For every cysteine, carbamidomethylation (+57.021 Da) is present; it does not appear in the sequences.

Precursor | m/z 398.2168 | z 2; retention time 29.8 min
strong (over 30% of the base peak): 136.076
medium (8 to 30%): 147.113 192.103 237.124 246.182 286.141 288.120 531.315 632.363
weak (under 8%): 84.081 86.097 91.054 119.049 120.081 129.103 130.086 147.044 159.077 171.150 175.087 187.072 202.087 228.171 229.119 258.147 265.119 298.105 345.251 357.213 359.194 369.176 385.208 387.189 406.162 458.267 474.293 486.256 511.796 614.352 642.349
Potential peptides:
#1 YTGEVVK	0.99
Modified residues: none; Elemental formula: C36H58N8O12; Theoretical neutral mass: 794.4174 Da; Precursor error: +2.0 ppm; Explained intensity: 82%; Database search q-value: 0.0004; Neutral mass: 794.419 Da
Matched peaks: 147.113 (y1), 246.182 (y2), 345.251 (y3), 474.293 (y4), 531.315 (y5), 632.363 (y6), 265.119 (b2), 129.103 (y1-H2O), 130.086 (y1-NH3), 228.171 (y2-H2O), 614.352 (y6-H2O), 237.124 (a2), 159.077 (int TG), 187.072 (int GE), 229.119 (int EV), 286.141 (int GEV), 288.120 (int TGE), 385.208 (int GEVV), 387.189 (int TGEV), 84.081 (immonium K-NH3), 136.076 (immonium Y)

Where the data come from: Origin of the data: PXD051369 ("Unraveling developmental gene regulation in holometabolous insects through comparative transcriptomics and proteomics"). The material is from Bombyx mori. Digestion: trypsin. Instrument used: Orbitrap Exploris 480. Fragmentation used: HCD.